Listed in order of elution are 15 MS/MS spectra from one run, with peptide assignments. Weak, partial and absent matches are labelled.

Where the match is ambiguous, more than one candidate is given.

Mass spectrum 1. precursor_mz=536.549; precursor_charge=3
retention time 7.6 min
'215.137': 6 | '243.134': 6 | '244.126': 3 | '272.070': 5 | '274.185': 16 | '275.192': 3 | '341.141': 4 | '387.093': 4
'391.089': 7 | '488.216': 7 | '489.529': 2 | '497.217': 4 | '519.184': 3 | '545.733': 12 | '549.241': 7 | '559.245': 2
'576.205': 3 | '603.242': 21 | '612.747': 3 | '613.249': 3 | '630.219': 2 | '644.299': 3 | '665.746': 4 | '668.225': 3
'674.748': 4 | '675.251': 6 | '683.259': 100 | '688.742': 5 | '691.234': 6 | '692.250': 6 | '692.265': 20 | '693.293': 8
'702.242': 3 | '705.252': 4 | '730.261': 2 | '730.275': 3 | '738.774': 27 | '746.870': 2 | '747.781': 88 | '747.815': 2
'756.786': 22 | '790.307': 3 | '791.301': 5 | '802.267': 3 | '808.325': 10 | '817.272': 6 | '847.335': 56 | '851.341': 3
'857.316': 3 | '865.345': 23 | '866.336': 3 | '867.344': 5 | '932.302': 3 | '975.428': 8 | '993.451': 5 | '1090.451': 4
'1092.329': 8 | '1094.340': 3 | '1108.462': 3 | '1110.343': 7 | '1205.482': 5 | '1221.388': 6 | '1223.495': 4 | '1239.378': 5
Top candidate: no confident match

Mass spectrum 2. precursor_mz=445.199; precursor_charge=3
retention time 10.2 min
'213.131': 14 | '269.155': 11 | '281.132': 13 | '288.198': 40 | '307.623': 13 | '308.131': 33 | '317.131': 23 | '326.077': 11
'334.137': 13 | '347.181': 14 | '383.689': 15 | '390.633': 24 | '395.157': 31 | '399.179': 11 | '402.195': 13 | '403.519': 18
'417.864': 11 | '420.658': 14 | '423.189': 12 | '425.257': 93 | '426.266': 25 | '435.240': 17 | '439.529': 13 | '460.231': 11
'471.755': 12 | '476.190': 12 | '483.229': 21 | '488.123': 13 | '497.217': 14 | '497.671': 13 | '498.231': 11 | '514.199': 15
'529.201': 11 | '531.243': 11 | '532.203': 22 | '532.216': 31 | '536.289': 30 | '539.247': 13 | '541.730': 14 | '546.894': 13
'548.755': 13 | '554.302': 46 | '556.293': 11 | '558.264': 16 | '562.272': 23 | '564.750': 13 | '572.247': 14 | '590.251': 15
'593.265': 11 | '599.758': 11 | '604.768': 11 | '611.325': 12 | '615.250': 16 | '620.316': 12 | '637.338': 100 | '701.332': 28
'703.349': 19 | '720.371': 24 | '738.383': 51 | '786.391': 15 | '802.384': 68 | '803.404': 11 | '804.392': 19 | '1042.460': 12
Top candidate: H[Oxidation]TNYTM[Oxidation]EHIR
Confidence: likely, 65%
Other possibilities: anything else [unlikely, 35%]
Matched peaks:
213.13 → y3++
288.20 → y2
308.13 → b5-H2O++
317.13 → b5++
425.26 → y3
439.53 → p-NH3+++
483.23 → y7++
514.20 → b4-H2O
531.24 → y8-H2O++
532.22 → b4
536.29 → y4-H2O
554.30 → y4
615.25 → b5-H2O
637.34 → y5-CH4SO
701.33 → y5
738.38 → y6-CH4SO
802.38 → y6

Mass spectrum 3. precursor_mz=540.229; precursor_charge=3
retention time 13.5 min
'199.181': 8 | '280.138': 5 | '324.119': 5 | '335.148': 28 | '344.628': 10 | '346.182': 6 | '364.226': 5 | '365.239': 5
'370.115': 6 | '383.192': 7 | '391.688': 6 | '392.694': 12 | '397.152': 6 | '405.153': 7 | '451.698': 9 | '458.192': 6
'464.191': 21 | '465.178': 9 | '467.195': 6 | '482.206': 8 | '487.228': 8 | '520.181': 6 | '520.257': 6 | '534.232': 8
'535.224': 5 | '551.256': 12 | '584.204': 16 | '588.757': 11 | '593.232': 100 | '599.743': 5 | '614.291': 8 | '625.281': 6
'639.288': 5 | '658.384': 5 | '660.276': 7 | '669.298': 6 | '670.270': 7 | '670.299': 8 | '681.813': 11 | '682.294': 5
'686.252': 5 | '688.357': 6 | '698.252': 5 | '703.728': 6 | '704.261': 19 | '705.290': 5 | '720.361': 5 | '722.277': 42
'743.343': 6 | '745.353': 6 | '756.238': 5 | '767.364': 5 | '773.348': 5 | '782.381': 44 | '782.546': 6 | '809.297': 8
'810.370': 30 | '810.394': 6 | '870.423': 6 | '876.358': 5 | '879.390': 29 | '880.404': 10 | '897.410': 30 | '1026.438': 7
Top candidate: IIHED[Dehydrated]GYSEEEC[Carbamidomethyl]R
Confidence: unlikely, 25%
Other possibilities: IIHE[Dehydrated]DGYSEEEC[Carbamidomethyl]R [unlikely, 15%]; anything else [possible, 60%]
The doubt is over which residue is modified.
Matched peaks (top candidate):
199.18 → a2
335.15 → y2
364.23 → b3
405.15 → y6++
464.19 → y3
534.23 → p-H2O+++
593.23 → y4
704.26 → y5-H2O
722.28 → y5
782.38 → a7
809.30 → y6
810.37 → b7
879.39 → b8-H2O
897.41 → b8
1026.44 → b9

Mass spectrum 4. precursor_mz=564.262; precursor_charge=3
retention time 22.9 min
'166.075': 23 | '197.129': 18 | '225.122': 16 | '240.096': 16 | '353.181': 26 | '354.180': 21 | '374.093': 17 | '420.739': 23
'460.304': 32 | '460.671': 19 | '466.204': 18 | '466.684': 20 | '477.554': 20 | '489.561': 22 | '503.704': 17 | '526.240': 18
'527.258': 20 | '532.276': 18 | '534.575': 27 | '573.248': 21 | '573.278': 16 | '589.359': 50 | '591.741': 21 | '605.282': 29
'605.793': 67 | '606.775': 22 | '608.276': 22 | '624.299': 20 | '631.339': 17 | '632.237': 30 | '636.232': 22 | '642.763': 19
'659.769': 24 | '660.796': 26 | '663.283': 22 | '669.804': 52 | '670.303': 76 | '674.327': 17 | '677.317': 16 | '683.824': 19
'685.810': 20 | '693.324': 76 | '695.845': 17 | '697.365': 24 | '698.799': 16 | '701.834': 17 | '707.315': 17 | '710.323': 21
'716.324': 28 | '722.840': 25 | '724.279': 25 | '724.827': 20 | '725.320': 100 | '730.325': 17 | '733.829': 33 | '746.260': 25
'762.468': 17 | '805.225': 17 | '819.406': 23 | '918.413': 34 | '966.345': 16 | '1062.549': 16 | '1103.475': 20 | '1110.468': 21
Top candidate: [Glu->pyro-Glu]-ELQEM[Oxidation]DKDDESLIK
Confidence: likely, 70%
Other possibilities: anything else [unlikely, 30%]
Matched peaks:
197.13 → a2
225.12 → b2
353.18 → b3
460.30 → y4
489.56 → y12+++
589.36 → y5
605.28 → y10++
659.77 → b11++
660.80 → y11-H2O++
669.80 → y11++
670.30 → y11++ 13C
701.83 → y12-CH4SO++
724.83 → y12-H2O++
725.32 → y12-NH3++
733.83 → y12++
819.41 → y7
1062.55 → y9

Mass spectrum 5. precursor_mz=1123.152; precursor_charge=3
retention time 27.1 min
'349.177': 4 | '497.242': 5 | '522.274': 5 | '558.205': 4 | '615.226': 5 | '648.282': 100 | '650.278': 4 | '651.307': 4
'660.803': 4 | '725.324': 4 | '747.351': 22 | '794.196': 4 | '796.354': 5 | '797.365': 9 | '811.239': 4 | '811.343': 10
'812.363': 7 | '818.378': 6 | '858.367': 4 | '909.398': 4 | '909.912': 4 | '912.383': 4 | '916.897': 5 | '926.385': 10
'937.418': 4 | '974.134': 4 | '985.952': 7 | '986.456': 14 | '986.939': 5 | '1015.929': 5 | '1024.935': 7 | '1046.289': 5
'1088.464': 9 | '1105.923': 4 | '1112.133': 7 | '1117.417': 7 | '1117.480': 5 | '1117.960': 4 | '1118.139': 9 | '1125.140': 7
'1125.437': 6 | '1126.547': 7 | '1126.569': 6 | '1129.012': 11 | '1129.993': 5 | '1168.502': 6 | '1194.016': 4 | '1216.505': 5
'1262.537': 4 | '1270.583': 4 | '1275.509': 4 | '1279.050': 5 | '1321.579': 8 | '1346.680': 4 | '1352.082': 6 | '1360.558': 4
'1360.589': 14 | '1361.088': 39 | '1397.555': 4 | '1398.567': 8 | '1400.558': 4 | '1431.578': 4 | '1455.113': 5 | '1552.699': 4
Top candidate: NAEQN[Deamidated]GPVDGQGDNPGPQAAEQGTDTAVPSDSDK
Confidence: likely, 75%
Other possibilities: N[Deamidated]AEQNGPVDGQGDNPGPQAAEQGTDTAVPSDSDK [unlikely, 10%]; anything else [unlikely, 15%]
The doubt is over which residue is modified.
Protein: Heat shock 70 kDa protein 4 (HSPA4, P34932)
Matched peaks (top candidate):
349.18 → y3
558.21 → b5
615.23 → b6
648.28 → y6
660.80 → y13++
725.32 → y14++
747.35 → y7
796.35 → y16++
811.34 → b8
818.38 → y8
926.39 → b9
937.42 → y19++
985.95 → y20++
986.46 → y20++ 13C
1117.48 → p-NH3+++
1129.01 → y23++
1168.50 → b12
1279.05 → y26++
1397.56 → b14

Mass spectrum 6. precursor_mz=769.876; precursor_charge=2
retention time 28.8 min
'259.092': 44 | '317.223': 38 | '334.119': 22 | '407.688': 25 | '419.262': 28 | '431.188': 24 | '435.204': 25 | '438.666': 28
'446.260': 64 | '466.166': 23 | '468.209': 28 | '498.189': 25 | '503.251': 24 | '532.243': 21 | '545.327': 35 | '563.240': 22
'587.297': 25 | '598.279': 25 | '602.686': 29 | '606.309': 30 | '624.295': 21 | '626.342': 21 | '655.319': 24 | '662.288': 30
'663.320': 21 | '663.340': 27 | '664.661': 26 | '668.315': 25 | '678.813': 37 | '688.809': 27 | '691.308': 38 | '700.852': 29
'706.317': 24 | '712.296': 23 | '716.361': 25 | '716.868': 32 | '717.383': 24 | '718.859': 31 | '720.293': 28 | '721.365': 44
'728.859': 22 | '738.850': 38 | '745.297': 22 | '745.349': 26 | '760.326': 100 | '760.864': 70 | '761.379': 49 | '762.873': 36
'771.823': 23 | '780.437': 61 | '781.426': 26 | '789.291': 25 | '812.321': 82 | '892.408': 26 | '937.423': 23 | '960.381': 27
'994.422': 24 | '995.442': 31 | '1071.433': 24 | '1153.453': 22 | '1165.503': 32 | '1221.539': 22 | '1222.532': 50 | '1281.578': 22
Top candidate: KIENC[Carbamidomethyl]N[Deamidated]YAVELGK
Confidence: unlikely, 30%
Other possibilities: anything else [likely, 70%]
Matched peaks:
446.26 → y4
545.33 → y5
668.32 → b11++
760.33 → b6
760.86 → p-H2O++
994.42 → b8
1222.53 → b10

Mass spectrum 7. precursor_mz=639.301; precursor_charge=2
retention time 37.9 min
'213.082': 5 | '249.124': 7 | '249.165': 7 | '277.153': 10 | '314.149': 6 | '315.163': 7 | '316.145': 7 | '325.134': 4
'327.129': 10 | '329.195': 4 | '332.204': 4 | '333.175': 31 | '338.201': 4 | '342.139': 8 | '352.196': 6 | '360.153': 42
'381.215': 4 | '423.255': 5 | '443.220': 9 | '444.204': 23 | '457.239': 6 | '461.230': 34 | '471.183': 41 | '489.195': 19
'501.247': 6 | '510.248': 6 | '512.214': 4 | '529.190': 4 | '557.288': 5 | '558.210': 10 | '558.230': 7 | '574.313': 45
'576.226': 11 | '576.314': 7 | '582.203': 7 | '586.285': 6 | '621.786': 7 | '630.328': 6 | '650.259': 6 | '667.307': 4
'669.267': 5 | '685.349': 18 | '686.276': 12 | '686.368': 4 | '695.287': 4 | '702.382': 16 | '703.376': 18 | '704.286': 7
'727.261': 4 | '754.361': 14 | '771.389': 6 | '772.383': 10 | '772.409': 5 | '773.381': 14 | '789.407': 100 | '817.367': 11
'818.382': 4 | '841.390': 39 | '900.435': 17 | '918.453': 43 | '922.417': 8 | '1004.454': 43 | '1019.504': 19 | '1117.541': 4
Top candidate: [Glu->pyro-Glu]-EFTESQLQEGK
Confidence: likely, 75%
Other possibilities: anything else [unlikely, 25%]
Matched peaks:
249.12 → int FT
315.16 → y3-H2O
316.15 → y3-NH3
333.18 → y3
342.14 → b3-H2O
360.15 → b3
443.22 → y4-H2O
444.20 → y4-NH3
457.24 → int SQLQ
461.23 → y4
471.18 → b4-H2O
489.20 → b4
501.25 → y9-H2O++
510.25 → y9++
557.29 → y5-NH3
558.21 → b5-H2O
574.31 → y5
576.23 → b5
685.35 → y6-NH3
686.28 → b6-H2O
702.38 → y6
704.29 → b6
771.39 → y7-H2O
772.38 → y7-NH3
789.41 → y7
817.37 → b7
900.44 → y8-H2O
918.45 → y8
1019.50 → y9

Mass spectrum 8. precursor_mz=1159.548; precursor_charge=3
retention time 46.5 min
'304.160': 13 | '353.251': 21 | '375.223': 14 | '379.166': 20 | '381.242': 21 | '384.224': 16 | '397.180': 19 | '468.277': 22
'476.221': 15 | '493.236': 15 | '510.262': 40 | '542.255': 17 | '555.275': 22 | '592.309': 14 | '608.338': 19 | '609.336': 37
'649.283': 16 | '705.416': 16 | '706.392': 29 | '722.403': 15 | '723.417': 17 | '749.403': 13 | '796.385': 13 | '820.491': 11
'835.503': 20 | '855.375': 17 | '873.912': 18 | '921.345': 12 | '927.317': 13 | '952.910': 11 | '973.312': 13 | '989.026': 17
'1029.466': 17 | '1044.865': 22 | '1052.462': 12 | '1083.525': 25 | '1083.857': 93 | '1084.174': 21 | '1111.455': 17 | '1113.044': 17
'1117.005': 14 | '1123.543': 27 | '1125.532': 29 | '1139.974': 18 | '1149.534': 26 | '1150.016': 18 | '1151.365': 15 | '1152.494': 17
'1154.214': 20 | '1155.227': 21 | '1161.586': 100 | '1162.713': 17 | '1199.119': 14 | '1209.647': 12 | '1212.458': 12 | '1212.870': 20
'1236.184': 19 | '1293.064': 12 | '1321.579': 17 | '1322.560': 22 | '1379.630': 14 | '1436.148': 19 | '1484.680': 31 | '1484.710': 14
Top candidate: NNPAIVIIGNNGQIHYDHQNDGASQALASC[Carbamidomethyl]Q[Deamidated]R
Confidence: unlikely, 30%
Other possibilities: NNPAIVIIGNNGQIHYDHQNDGASQ[Deamidated]ALASC[Carbamidomethyl]QR [unlikely, 15%]; NNPAIVIIGNN[Deamidated]GQIHYDHQNDGASQALASC[Carbamidomethyl]QR [unlikely, 5%]; anything else [possible, 50%]
The doubt is over which residue is modified.
Matched peaks (top candidate):
304.16 → y2
379.17 → b4-H2O
397.18 → b4
493.24 → b5-NH3
510.26 → b5
592.31 → b6-NH3
609.34 → b6
835.50 → b8
952.91 → y17-NH3++
1083.53 → y30+++
1149.53 → y11
1293.06 → y23++
1321.58 → y24++

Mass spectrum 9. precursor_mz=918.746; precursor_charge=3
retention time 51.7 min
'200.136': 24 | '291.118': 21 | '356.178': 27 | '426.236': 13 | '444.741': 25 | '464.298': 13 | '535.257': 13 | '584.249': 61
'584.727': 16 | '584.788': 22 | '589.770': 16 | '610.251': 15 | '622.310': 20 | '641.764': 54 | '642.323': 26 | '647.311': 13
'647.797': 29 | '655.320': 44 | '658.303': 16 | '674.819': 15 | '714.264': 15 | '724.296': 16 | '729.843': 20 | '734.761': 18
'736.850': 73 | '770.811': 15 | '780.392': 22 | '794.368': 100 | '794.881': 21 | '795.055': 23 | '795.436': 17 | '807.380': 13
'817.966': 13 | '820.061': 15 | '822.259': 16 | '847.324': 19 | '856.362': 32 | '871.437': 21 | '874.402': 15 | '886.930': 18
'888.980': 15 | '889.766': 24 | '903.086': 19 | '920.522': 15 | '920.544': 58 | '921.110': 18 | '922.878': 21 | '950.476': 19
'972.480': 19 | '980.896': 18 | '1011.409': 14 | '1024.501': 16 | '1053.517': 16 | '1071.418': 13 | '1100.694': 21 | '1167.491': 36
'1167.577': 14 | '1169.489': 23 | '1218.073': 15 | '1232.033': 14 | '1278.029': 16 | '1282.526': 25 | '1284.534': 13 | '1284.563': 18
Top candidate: AKPEGALQNN[Deamidated]DGLYDPDC[Carbamidomethyl]DESGLFK
Confidence: possible, 40%
Other possibilities: AKPEGALQN[Deamidated]NDGLYDPDC[Carbamidomethyl]DESGLFK [unlikely, 25%]; anything else [unlikely, 35%]
The doubt is over which residue is modified.
Matched peaks (top candidate):
200.14 → b2
426.24 → b4
584.25 → y10++
589.77 → b12-H2O++
641.76 → y11++
655.32 → b13++
736.85 → b14++
794.37 → b15++
795.44 → b8
1024.50 → b10
1167.49 → y10
1278.03 → y23++
1282.53 → y11

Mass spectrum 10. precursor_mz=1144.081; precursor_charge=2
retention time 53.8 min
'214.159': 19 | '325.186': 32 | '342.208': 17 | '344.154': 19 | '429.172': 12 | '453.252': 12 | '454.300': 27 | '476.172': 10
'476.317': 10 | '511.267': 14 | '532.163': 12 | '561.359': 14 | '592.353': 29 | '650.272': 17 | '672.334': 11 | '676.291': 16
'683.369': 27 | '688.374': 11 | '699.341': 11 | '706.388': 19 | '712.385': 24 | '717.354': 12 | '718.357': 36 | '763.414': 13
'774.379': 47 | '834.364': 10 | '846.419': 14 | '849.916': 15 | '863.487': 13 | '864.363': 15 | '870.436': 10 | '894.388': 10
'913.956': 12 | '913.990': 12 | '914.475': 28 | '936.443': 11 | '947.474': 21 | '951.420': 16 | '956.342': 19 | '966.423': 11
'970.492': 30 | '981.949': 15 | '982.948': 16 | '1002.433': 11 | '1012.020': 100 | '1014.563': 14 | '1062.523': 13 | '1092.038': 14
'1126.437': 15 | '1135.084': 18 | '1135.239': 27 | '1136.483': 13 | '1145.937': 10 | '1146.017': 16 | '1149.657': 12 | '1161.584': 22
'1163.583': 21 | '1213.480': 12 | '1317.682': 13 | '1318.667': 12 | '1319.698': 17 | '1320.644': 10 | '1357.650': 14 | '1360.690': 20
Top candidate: YTPVQQGPVGVN[Deamidated]VTYGGDPIPK
Confidence: probable, 85%
Other possibilities: anything else [unlikely, 15%]
PTMs: deamidation on N12
Matched intensity: 35%
Protein: Filamin-A (FLNA, P21333)
Matched peaks:
325.19 → int PVQ
344.15 → b3-H2O
454.30 → y4
683.37 → y7
699.34 → b6-H2O
717.35 → b6
774.38 → b7
846.42 → y8
913.96 → y18++
947.47 → y9
970.49 → b9
1012.02 → y20++
1135.08 → p-H2O++
1161.58 → y11
1317.68 → y13

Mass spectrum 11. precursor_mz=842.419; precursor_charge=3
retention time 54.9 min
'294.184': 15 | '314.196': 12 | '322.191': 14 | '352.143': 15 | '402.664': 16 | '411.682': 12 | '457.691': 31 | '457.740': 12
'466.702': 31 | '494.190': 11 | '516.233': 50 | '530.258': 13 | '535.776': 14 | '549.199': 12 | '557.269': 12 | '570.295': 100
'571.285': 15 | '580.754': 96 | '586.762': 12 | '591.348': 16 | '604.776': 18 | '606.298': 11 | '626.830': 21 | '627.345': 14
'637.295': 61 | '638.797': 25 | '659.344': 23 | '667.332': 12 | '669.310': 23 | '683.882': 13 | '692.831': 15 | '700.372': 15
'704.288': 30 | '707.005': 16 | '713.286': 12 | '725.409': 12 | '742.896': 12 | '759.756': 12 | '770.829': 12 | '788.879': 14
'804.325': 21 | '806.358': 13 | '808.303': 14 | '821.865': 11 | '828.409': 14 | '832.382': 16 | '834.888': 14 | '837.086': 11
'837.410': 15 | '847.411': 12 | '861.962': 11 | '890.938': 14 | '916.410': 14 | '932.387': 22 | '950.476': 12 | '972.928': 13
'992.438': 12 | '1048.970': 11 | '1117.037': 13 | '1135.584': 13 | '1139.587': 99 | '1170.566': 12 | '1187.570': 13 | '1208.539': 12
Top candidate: M[Oxidation]QYAPNT[Dehydrated]QVEILPQGHESPIFK
Confidence: unlikely, 30%
Other possibilities: anything else [likely, 70%]
Matched peaks:
294.18 → y2
457.74 → y8++
570.30 → y10++
591.35 → y5
626.83 → y11++
804.33 → b7
932.39 → b8
1139.59 → y10

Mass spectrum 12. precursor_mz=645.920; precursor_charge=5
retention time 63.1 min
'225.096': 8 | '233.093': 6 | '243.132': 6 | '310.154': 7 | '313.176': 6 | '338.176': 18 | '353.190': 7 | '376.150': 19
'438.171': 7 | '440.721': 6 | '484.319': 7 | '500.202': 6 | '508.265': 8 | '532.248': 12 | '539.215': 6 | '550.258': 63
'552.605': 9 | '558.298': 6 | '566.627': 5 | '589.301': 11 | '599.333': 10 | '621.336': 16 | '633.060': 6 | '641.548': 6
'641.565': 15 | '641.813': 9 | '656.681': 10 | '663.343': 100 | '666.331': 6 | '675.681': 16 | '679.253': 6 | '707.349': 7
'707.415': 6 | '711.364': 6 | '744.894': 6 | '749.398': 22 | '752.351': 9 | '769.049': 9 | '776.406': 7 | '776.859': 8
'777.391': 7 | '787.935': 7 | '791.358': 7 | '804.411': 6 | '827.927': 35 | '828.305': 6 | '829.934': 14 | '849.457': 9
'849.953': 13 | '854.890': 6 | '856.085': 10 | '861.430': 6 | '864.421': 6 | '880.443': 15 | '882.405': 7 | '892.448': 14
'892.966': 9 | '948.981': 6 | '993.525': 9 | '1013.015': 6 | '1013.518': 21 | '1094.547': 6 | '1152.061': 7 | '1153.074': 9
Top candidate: HSLPDLPYDYGALEPHIN[Deamidated]AQIMQLHHSK
Confidence: likely, 70%
Other possibilities: HSLPDLPYDYGALEPHINAQ[Deamidated]IMQLHHSK [unlikely, 20%]
The doubt is over which residue is modified.
Protein: Superoxide dismutase [Mn], mitochondrial (SOD2, P04179)
Matched peaks (top candidate):
225.10 → b2
243.13 → int LE
338.18 → b3
353.19 → y3-H2O
376.15 → int PYD
440.72 → y7++
508.27 → y4
532.25 → b5-H2O
539.22 → int PYDY
550.26 → b5
621.34 → y5
656.68 → y17+++
663.34 → b6
675.68 → y18+++
749.40 → y6
827.93 → y14++
880.44 → y7
892.45 → y15++
948.98 → y16++
993.53 → y8
1013.02 → y18++
1094.55 → y19++
1152.06 → y20++

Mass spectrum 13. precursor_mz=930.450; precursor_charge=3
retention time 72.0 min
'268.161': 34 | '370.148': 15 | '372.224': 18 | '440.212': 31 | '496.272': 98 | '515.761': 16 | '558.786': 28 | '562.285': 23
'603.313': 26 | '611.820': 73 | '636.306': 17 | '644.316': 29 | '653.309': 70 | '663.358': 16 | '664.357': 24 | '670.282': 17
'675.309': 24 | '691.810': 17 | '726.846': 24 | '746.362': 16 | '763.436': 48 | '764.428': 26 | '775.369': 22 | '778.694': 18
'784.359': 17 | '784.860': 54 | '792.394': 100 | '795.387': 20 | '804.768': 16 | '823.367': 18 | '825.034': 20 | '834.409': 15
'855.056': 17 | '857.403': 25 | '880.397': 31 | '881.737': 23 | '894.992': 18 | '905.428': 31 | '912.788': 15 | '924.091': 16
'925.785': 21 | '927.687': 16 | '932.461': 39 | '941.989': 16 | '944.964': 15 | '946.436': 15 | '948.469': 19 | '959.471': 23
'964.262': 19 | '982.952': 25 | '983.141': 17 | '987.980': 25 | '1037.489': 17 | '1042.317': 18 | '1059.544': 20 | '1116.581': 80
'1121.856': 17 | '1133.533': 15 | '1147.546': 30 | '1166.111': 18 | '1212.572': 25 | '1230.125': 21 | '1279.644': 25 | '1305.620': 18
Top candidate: [Delta:H(2)C(2)]-LQVEPAVDTSGVQC[Carbamidomethyl]YGPGIEGQGVFR
Confidence: possible, 40%
Other possibilities: anything else [possible, 60%]
Matched peaks:
268.16 → b2
496.27 → b4
558.79 → y11++
663.36 → y6
664.36 → b6
763.44 → b7
775.37 → y7-NH3
784.36 → y14++
792.39 → y7
1059.54 → y10
1116.58 → y11
1147.55 → y22++
1279.64 → y12

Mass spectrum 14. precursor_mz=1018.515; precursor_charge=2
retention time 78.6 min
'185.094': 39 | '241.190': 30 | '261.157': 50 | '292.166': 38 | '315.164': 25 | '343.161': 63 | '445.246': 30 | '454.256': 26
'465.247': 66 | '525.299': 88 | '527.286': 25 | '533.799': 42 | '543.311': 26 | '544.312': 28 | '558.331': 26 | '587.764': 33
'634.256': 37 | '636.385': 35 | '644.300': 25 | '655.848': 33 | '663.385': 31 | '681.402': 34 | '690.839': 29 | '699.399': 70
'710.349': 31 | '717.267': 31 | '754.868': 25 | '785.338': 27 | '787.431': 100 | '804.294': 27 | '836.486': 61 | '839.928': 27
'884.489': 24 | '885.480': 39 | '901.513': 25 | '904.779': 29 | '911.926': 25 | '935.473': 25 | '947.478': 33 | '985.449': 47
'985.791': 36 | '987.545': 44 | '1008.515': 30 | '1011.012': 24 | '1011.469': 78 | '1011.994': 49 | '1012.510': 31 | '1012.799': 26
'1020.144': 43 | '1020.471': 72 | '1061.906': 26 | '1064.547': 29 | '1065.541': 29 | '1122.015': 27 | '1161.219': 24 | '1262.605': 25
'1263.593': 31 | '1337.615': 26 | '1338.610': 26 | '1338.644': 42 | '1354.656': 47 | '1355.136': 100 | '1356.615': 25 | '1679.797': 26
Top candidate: LTAASVGVQ[Deamidated]GSGWGWLGFNK
Confidence: unlikely, 25%
Other possibilities: LTAASVGVQGSGWGWLGFNK selected as M+1 [unlikely, 5%]; anything else [likely, 70%]
The extra dalton could be deamidation or an isotope peak.
Matched peaks (top candidate):
261.16 → y2
315.16 → int ASVG
343.16 → int GVQ[Deamidated]G
465.25 → y4
525.30 → b6-H2O
543.31 → b6
681.40 → b8-H2O
699.40 → b8
710.35 → y13-NH3++
885.48 → b10
1012.51 → b12-NH3
1064.55 → y9
1065.54 → y9 13C
1337.62 → y12
1338.61 → y12 13C
1679.80 → y16

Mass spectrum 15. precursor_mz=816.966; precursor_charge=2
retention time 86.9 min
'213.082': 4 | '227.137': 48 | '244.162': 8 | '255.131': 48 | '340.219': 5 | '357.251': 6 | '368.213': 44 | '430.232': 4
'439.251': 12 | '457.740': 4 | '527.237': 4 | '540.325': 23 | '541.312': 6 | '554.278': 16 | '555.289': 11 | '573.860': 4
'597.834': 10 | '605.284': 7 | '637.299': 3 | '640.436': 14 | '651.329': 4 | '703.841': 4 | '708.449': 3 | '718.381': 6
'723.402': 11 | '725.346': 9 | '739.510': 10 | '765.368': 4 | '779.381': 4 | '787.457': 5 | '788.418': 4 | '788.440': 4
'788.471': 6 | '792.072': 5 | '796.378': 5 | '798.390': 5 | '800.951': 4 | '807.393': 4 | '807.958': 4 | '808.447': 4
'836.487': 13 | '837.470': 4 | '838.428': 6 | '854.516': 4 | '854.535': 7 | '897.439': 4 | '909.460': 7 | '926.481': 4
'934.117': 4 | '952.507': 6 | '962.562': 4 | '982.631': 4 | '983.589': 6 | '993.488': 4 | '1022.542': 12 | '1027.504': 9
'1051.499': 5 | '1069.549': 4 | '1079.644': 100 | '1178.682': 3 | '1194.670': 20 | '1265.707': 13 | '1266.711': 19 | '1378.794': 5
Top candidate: [Delta:H(2)C(2)]-DLLADPQDVGLLLPK
Confidence: probable, 85%
Other possibilities: anything else [unlikely, 15%]
PTMs: an acetaldehyde adduct on the N-terminus
Matched intensity: 66%
Protein: Gastric triacylglycerol lipase (LIPF, P07098)
Matched peaks:
227.14 → a2
244.16 → y2
255.13 → b2
340.22 → a3
357.25 → y3
368.21 → b3
439.25 → b4
540.33 → y10++
554.28 → b5
597.83 → y11++
640.44 → y6
651.33 → b6
739.51 → y7
779.38 → b7
807.96 → p-H2O++
808.45 → p-NH3++
854.54 → y8
993.49 → b9
1079.64 → y10
1194.67 → y11
1265.71 → y12
1266.71 → y12 13C
1378.79 → y13

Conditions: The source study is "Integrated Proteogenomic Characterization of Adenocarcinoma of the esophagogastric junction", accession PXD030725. Biological source: Homo sapiens. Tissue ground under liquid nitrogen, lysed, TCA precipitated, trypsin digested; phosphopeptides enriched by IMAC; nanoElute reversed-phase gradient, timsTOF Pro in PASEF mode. Sample details: material: esophagogastric junction tissue. Enzyme used for proteolysis: trypsin.